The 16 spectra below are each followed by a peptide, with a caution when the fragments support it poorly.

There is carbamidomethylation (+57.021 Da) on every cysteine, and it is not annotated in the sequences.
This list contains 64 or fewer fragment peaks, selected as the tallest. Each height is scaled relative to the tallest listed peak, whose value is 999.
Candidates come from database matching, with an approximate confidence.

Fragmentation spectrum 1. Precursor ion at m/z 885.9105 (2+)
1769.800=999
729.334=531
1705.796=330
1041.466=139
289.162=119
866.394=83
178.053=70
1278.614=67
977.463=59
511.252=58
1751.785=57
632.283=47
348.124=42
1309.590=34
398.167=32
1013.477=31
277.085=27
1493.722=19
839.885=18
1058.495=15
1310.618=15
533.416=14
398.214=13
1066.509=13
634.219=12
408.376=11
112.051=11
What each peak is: {"289.16": "y2 +NR", "632.28": "y5 +PMD", "729.33": "y6 +P", "866.39": "y7 +H", "1066.51": "y9 +SL", "1309.59": "y11 +NE", "1493.72": "y13 +AI", "277.09": "b2 +M(ox)E", "348.12": "b3 +A", "1041.47": "b9", "511.25": "b5-64", "977.46": "b9-64", "1013.48": "a9", "1769.80": "precursor"}
Peptide: M(ox)EAINESLHPPMDNR as its M+1 isotope (90%)
PTMs: oxidation on M1

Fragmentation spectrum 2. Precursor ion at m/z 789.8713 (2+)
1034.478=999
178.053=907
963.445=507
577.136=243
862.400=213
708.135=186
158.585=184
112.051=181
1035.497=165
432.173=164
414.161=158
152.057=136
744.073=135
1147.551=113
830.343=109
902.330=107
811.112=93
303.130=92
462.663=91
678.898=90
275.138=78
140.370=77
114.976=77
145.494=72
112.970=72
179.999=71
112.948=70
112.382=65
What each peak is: {"862.40": "y8", "963.45": "y9 +T", "1034.48": "y10 +A", "1147.55": "y11 +I", "303.13": "b4", "432.17": "b5 +E", "414.16": "b5-18"}
Peptide: SGASEIATGNNDLSSR (90%)
PTMs: none | Termini: one end was not made by the enzyme

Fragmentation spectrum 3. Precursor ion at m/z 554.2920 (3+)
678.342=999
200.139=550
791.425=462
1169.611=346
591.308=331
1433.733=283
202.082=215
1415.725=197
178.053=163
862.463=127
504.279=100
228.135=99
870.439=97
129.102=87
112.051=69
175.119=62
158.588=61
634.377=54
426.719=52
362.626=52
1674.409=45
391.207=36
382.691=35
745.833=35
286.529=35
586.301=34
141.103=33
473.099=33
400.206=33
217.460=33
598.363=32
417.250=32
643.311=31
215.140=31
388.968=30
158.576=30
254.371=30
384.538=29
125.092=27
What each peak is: {"175.12": "y1 +R", "417.25": "y3 +IE", "504.28": "y4 +S", "591.31": "y5 +S", "678.34": "y6 +S", "791.43": "y7 +L", "862.46": "y8 +A", "1433.73": "y13", "228.14": "b2 +NI", "400.21": "b7^2", "870.44": "b8 +A", "1415.73": "y13-18", "426.72": "b8-18^2", "200.14": "a2"}
Peptide: NINKNQSALSSSIER (99%)
PTMs: none | Termini: one end was not made by the enzyme

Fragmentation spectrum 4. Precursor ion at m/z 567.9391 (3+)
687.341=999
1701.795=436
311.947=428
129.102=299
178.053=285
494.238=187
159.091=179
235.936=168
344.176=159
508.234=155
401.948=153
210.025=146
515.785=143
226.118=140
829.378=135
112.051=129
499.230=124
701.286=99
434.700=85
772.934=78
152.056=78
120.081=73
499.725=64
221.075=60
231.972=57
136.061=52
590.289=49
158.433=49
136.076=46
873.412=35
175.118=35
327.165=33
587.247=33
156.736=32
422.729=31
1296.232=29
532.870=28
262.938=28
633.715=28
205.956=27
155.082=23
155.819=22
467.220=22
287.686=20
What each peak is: {"175.12": "y1 +R", "590.29": "y5", "687.34": "y6 +P", "344.18": "y6^2", "873.41": "y7 +W", "587.25": "b6", "701.29": "b7 +N", "829.38": "b8 +K", "508.23": "b9^2 +W", "499.23": "b9-18^2", "499.73": "b9-17^2", "1701.80": "precursor", "159.09": "immonium W"}
Peptide: M(ox)GLD(-h2o)ATNKWPGETQR (20%); or M(ox)GLDAT(-h2o)NKWPGETQR (15%); or another sequence or form (65%)
The site of the modification is ambiguous.

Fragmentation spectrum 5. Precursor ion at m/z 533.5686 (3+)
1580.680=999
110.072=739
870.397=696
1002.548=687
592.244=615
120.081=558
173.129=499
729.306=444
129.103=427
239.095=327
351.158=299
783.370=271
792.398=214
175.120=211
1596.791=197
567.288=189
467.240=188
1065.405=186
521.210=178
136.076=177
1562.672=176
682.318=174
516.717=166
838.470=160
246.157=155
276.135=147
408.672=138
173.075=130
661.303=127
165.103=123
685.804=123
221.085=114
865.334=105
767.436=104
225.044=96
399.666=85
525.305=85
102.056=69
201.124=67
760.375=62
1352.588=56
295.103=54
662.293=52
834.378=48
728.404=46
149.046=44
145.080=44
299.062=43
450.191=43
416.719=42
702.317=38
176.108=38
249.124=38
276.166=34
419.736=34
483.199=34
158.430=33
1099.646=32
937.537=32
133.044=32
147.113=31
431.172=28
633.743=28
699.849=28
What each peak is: {"175.12": "y1 +R", "276.17": "y2 +T", "567.29": "y4 +YQ", "682.32": "y5 +D", "783.37": "y6 +T", "870.40": "y7 +S", "1352.59": "y11", "521.21": "b4", "592.24": "b5 +A", "729.31": "b6 +H", "408.67": "b7^2 +S", "516.72": "b9^2 +TD", "399.67": "b7-18^2", "450.19": "b8-18^2", "483.20": "YE(-h2o)AH internal", "110.07": "immonium H", "136.08": "immonium Y"}
Peptide: M(ox)VYE(-h2o)AHSTDYQTR (75%); or another sequence or form (25%)

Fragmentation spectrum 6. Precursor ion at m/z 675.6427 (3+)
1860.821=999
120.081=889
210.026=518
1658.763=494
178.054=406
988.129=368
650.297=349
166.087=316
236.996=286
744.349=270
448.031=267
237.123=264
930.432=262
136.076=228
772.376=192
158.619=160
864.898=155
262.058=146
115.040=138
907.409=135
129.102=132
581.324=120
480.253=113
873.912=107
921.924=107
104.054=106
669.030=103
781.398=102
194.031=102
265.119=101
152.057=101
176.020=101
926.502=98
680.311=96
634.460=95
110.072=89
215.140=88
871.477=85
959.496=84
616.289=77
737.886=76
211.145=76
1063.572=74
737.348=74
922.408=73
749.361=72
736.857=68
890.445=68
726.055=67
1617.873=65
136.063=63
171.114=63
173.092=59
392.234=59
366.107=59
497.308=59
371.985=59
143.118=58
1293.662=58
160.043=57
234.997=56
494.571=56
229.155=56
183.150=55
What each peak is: {"166.09": "y1 +F", "616.29": "b5", "744.35": "b6 +Q", "907.41": "b7 +Y", "680.31": "b11^2", "736.86": "b12^2 +L", "772.38": "b13^2 +A", "1658.76": "b14 +D", "930.43": "b16^2 +SN", "120.08": "b2-17^2", "110.07": "immonium H", "136.08": "immonium Y"}
Peptide: VREACQYISDHLADSNF (99%)
PTMs: only the fixed ones | Termini: one end was not made by the enzyme

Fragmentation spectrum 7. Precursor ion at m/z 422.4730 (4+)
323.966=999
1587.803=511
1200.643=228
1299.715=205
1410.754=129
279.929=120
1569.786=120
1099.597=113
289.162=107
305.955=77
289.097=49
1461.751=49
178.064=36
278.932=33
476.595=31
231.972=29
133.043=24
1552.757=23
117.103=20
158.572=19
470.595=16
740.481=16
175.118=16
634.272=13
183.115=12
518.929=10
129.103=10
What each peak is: {"175.12": "y1 +R", "289.16": "y2 +N", "1099.60": "y10", "1200.64": "y11 +T", "1299.72": "y12 +V", "476.60": "y13^3 +Q", "1587.80": "y14 +C", "1410.75": "y13-17", "1569.79": "y14-18", "289.10": "CQ internal", "133.04": "immonium C(cam)"}
Peptide: VCQVTGKRPVTGN(deam)NR (85%); or VCQVTGKRPVTGNN(deam)R (5%)
The site of the modification is ambiguous.
PTMs: deamidation on N13

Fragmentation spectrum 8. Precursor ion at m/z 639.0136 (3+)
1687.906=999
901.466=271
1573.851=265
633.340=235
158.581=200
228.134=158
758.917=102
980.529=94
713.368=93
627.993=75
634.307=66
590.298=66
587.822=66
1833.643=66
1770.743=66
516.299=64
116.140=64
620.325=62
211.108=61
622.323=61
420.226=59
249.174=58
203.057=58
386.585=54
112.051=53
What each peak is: {"420.23": "y4", "713.37": "y7 +GVH", "587.82": "y11^2", "758.92": "y14^2 +TLQ", "1573.85": "y15 +G", "1687.91": "y16 +N", "901.47": "y17^2 +N", "228.13": "b2 +LN", "211.11": "b2-17", "633.34": "precursor-17^3"}
Peptide: LNNGTLQHPVKGVHTGSR (90%)
PTMs: none | Termini: one end was not made by the enzyme

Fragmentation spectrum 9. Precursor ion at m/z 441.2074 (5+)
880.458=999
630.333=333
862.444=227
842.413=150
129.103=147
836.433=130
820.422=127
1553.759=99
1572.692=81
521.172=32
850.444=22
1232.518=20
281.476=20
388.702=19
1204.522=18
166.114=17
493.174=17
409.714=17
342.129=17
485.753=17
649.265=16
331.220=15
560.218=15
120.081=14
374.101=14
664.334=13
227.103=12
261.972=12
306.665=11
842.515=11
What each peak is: {"331.22": "y2 +RR", "166.11": "y2^2", "630.33": "y5 +PSD", "842.41": "y7 +PD", "281.48": "y7^3", "485.75": "y8^2 +K", "664.33": "y11^2 +DEL", "1553.76": "y13 +PE", "374.10": "b3 +M(ox)D(-h2o)E", "521.17": "b4 +F", "649.27": "b5 +K", "560.22": "b9^2", "1232.52": "b10 +L", "1572.69": "b13 +KPD", "306.67": "y5-18^2", "493.17": "a4", "1204.52": "a10", "342.13": "PED internal", "120.08": "immonium F"}
Peptide: M(ox)D(-h2o)EFKPEDELKPDPSDRR (60%); or M(ox)DE(-h2o)FKPEDELKPDPSDRR (30%)
The site of the modification is ambiguous.

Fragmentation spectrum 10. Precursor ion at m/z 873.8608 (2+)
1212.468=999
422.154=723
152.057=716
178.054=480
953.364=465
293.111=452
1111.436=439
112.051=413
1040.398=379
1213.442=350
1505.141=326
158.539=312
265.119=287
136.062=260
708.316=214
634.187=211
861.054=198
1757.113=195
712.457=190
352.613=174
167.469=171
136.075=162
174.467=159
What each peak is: {"953.36": "y8", "1040.40": "y9 +S", "1111.44": "y10 +A", "1212.47": "y11 +T", "293.11": "b2 +YE", "422.15": "b3 +E", "265.12": "a2", "136.08": "immonium Y"}
Peptide: YEEITASCS(-h2o)CGNVM(ox)K (35%); or another sequence or form (65%)

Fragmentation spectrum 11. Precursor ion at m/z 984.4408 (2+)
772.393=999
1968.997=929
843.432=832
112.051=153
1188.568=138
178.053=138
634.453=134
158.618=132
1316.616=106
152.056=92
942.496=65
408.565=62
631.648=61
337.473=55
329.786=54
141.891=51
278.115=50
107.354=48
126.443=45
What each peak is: {"772.39": "y8", "843.43": "y9 +A", "942.50": "y10 +V", "1188.57": "y12 +DM", "1316.62": "y14 +GA", "278.12": "b3 +GYG"}
Peptide: GYGATSDGADMVAPSGEGAVR (90%)
PTMs: none | Termini: one end was not made by the enzyme

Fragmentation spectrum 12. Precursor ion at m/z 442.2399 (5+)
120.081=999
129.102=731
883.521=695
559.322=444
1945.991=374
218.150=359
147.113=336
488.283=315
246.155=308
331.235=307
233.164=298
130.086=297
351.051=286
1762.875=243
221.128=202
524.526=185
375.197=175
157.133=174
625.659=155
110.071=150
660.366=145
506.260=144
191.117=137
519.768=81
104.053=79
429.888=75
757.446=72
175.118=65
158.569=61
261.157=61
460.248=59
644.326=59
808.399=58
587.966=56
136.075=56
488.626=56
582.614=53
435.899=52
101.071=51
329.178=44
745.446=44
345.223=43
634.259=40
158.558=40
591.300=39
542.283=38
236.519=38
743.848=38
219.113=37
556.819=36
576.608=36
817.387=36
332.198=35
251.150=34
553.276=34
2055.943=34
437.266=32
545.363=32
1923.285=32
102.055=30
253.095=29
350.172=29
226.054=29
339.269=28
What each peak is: {"147.11": "y1 +K", "218.15": "y2 +A", "331.24": "y3 +L", "545.36": "y5 +TL", "745.45": "y7 +AE", "437.27": "y8^2 +K", "542.28": "y14^3", "587.97": "y15^3 +H", "625.66": "y16^3 +L", "1945.99": "y17 +A", "261.16": "b2 +LF", "332.20": "b3 +A", "1762.88": "b15", "129.10": "y1-18", "130.09": "y1-17", "556.82": "y10-17^2", "233.16": "a2", "191.12": "FA-28 internal", "219.11": "FA internal", "251.15": "LH internal", "253.10": "HD internal", "101.07": "immonium Q", "102.06": "immonium E", "110.07": "immonium H", "120.08": "immonium F"}
Peptide: LFALHDHNEQQKAETLLAK as its M+1 isotope (98%)
PTMs: none

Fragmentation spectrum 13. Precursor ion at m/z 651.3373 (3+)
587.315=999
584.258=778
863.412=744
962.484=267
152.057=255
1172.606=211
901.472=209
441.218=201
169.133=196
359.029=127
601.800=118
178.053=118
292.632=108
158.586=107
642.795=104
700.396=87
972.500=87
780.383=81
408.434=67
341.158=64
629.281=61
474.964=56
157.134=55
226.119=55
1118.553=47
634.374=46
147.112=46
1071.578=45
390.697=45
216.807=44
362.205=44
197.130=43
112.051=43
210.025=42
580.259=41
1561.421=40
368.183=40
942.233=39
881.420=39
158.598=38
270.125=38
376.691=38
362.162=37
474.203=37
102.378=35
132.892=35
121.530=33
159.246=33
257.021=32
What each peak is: {"147.11": "y1 +K", "362.21": "y4 +AGS", "587.32": "y6 +PQ", "700.40": "y7 +I", "901.47": "y9 +NS", "972.50": "y10 +A", "1071.58": "y11 +V", "1172.61": "y12 +T", "584.26": "b5", "292.63": "b5^2", "341.16": "b6^2 +P", "780.38": "b7 +V", "390.70": "b7^2", "881.42": "b8 +T", "441.22": "b8^2", "863.41": "b8-18", "962.48": "b9-18", "169.13": "PV-28 internal", "197.13": "PV internal", "226.12": "PQ internal"}
Peptide: HFQGNPVTVANSIPQAGSK (99%)
PTMs: none | Termini: one end was not made by the enzyme

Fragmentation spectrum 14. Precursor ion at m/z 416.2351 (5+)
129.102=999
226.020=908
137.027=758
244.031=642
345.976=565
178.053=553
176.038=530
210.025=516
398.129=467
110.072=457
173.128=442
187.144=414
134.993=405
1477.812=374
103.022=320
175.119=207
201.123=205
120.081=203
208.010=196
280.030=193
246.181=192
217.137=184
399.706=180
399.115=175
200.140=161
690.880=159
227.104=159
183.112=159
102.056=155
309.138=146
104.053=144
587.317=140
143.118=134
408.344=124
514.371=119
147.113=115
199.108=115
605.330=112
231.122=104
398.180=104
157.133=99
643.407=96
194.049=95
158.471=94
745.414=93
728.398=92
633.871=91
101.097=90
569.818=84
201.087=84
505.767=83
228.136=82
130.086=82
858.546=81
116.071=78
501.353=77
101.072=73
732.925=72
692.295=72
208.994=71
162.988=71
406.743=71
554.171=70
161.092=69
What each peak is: {"147.11": "y1 +K", "246.18": "y2 +V", "501.35": "y4 +VR", "745.41": "y6 +DE", "505.77": "y8^2 +HQ", "569.82": "y9^2 +K", "690.88": "y11^2 +EI", "1477.81": "y12 +P", "129.10": "y1-18", "130.09": "y1-17", "728.40": "y6-17", "143.12": "a2", "101.07": "immonium Q", "102.06": "immonium E", "110.07": "immonium H"}
Peptide: VAESVIPEIKHQDEVRVK as its M+1 isotope (90%)
PTMs: none

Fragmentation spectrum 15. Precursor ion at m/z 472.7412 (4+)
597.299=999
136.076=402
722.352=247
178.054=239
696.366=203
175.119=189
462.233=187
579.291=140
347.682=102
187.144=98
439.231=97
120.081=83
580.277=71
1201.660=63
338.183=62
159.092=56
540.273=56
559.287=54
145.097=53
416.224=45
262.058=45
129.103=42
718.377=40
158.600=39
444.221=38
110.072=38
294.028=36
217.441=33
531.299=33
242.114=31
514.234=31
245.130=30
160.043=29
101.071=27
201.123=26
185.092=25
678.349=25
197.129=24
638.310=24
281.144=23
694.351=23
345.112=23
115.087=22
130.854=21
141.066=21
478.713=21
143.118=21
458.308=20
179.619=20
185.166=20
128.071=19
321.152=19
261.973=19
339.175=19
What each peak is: none
Peptide: no peptide assigned

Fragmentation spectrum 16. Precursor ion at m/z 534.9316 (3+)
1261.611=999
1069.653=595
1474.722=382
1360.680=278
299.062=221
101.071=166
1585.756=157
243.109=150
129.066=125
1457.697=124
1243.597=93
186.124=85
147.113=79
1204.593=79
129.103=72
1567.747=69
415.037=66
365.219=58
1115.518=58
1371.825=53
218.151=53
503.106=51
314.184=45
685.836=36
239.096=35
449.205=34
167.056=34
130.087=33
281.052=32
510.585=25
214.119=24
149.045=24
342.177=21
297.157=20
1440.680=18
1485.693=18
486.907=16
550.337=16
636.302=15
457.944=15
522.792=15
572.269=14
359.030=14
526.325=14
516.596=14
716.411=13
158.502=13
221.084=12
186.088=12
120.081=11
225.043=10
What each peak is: {"147.11": "y1 +K", "218.15": "y2 +A", "365.22": "y3 +F", "716.41": "y6 +HTL", "1204.59": "y10", "1261.61": "y11 +G", "1360.68": "y12 +V", "1474.72": "y13 +N", "129.07": "b2 +GA", "243.11": "b3 +N", "342.18": "b4 +V", "129.10": "y1-18", "130.09": "y1-17", "1243.60": "y11-18", "1457.70": "y13-17", "101.07": "a2", "314.18": "a4", "186.09": "AN internal", "186.12": "NV-28 internal", "214.12": "NV internal", "120.08": "immonium F"}
Peptide: GANVGCGRDHTLFAK (99%)
PTMs: only the fixed ones | Termini: one end was not made by the enzyme

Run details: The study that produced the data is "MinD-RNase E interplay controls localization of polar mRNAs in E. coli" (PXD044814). Sample: Escherichia coli. Minicells purified and lysed; anti-GFP pull-down of MS2-GFP-bound mRNA-protein complexes; on-bead trypsin digestion, C18 stage tips; nano-UPLC (Easy-nLC1000) 240-min gradient on Q Exactive Plus, HCD; MaxQuant/Perseus analysis. enzyme=trypsin. Instrument: Q Exactive Plus. The software merged each recognised isotope cluster into one peak at charge 1.